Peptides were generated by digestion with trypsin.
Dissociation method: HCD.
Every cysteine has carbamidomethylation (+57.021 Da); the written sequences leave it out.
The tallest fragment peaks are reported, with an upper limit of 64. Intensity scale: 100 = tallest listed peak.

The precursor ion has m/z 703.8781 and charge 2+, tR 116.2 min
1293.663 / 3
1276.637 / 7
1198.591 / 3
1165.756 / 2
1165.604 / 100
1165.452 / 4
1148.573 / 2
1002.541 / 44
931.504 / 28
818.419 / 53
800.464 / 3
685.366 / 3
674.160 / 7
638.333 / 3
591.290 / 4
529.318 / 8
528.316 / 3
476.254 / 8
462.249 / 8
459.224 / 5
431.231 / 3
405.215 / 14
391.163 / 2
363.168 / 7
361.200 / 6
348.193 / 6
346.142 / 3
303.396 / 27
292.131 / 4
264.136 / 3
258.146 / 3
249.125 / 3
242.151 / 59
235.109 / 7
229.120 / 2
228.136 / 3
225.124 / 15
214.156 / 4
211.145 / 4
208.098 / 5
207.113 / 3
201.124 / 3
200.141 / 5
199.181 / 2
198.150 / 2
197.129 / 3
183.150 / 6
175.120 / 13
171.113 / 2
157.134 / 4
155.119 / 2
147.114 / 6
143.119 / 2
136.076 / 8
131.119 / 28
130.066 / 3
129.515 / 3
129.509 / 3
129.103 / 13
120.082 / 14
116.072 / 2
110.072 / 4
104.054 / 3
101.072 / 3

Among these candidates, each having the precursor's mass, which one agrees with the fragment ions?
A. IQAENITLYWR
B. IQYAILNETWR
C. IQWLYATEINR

B, which is IQYAILNETWR. Matched fragment ions of the b and y series: 5 for A, 12 for B and 4 for C.

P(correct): 0.99
Peak labels:
| m/z | ion |
|---|---|
| 101.072 | immonium Q |
| 136.076 | immonium Y |
| 175.120 | y1 |
| 200.141 | internal LN-CO |
| 207.113 | internal YA-CO |
| 214.156 | a2 |
| 225.124 | b2-NH3 |
| 228.136 | internal LN |
| 235.109 | internal YA |
| 242.151 | b2 |
| 264.136 | internal QY-CO |
| 292.131 | internal QY |
| 348.193 | internal YAI |
| 361.200 | y2 |
| 363.168 | internal QYA |
| 405.215 | b3 |
| 459.224 | b4-NH3 |
| 462.249 | y3 |
| 476.254 | b4 |
| 591.290 | y4 |
| 638.333 | y10-H2O++ |
| 818.419 | y6 |
| 931.504 | y7 |
| 1002.541 | y8 |
| 1148.573 | y9-NH3 |
| 1165.604 | y9 |
| 1276.637 | y10-NH3 |
| 1293.663 | y10 |